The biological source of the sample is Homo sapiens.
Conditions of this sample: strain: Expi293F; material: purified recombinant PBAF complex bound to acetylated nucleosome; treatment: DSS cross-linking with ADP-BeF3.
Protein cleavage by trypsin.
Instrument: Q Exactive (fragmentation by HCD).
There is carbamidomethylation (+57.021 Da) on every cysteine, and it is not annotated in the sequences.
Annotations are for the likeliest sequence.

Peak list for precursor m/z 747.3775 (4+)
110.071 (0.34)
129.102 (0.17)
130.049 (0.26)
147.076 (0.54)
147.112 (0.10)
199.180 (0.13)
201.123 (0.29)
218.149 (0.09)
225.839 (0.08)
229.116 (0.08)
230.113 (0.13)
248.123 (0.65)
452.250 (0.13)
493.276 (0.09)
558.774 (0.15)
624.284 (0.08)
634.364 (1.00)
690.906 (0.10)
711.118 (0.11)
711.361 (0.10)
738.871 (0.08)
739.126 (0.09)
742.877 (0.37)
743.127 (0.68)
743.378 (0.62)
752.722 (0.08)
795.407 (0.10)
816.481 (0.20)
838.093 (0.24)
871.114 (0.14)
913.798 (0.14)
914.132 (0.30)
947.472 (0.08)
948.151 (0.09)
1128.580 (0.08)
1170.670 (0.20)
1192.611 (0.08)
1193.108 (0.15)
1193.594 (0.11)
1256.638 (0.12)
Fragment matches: y1 +Q = 147.076, y2 +T = 248.123, b4 = 493.276, b10(2+) = 558.774, b11(2+) +M = 624.284, b21(2+) = 1192.611, b21(3+) = 795.407, b22(2+) +Q = 1256.638, b22(3+) = 838.093, b23(3+) +V = 871.114, b24(3+) +Q = 913.798, b25(3+) +T = 947.472, y1-17 = 130.049, y2-18 = 230.113, a2 = 199.180, precursor-18(4+) = 742.877, precursor-17(4+) = 743.127, int LS = 201.123, immonium H = 110.071, precursor-17(4+) M+1 = 743.378, b24(3+) M+1 = 914.132, b21(2+) M+1 = 1193.108
Rank 1: LIEHPSSSHQMLSEIRPQAIEQVQTQ
Est. probability: 90%
Not ruled out: none in contention
Mods: none | Molecular formula: C127H208N38O43S | Mass error: -5.7 ppm | Explained intensity: 66% | Backbone bonds with an ion: 8 of 25 | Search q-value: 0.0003 | Order not fixed by the main ion series: L1-H4, P5-Q10, L12-E21